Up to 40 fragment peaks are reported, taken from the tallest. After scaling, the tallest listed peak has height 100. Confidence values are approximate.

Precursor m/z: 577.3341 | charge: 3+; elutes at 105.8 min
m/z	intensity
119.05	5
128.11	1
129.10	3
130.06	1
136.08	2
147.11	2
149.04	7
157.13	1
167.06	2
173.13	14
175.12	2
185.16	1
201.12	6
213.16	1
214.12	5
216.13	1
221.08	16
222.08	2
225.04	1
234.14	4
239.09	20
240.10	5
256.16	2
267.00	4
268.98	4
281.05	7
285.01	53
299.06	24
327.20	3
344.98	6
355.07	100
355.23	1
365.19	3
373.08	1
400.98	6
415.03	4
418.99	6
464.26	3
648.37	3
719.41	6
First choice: TVVNLVGNTLAAIVMSK - 90%
Mods: none
Calculated monoisotopic mass: 1728.9808 Da
Mass error: -0.2 ppm
Matched intensity: 13%
Bonds covered: 7 of 16
Neutral mass: 1728.980 Da
Peak identities:
129.10 → y1-H2O
147.11 → y1
173.13 → a2
201.12 → b2
216.13 → y2-H2O
234.14 → y2
365.19 → y3
464.26 → y4
648.37 → y6
719.41 → y7

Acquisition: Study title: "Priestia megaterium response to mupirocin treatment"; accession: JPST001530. The sample comes from Priestia megaterium NBRC 15308 = ATCC 14581. Experimental condition: strain: NBRC 15308 (ATCC 14581). enzyme=trypsin. Instrument: Q Exactive.